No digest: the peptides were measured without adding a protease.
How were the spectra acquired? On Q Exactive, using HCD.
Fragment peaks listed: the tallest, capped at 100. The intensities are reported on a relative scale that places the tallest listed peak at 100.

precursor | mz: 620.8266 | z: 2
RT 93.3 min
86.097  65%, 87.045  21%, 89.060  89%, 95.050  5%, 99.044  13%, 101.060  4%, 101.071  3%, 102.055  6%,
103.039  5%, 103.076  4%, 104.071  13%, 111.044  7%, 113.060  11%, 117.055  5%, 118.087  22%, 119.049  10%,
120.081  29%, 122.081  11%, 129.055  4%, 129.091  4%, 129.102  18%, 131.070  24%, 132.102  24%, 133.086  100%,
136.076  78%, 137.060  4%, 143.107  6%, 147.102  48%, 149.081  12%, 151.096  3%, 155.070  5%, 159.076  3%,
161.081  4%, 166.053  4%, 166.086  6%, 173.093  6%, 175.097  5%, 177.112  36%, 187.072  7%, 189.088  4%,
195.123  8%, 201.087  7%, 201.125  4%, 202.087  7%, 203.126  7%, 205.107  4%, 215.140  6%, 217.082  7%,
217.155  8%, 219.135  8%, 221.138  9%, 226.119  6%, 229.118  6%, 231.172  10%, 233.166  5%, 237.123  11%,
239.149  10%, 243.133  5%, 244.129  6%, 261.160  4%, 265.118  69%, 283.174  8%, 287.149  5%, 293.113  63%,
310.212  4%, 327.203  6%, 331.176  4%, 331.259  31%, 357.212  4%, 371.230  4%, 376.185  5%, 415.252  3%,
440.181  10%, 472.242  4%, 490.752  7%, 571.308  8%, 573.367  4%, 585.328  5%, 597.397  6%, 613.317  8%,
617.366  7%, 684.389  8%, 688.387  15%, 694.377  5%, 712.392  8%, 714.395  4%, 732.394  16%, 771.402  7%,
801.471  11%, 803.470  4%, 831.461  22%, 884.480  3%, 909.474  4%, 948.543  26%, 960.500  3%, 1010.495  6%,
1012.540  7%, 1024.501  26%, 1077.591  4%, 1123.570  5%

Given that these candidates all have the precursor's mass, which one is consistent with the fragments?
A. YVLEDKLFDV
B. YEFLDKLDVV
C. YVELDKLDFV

It's B: YEFLDKLDVV. Count the b and y ions that match: 3 for A, 12 for B and 3 for C.

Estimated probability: 99%
Marked peaks: 118.087 y1, 217.155 y2, 573.367 y5, 688.387 y6, 801.471 y7, 948.543 y8, 1077.591 y9, 293.113 b2, 440.181 b3, 909.474 b7, 1024.501 b8, 1123.570 b9, 265.118 a2, 357.212 LDK internal, 376.185 FLD internal, 472.242 DKLD internal, 86.097 immonium L/I, 102.055 immonium E, 120.081 immonium F, 136.076 immonium Y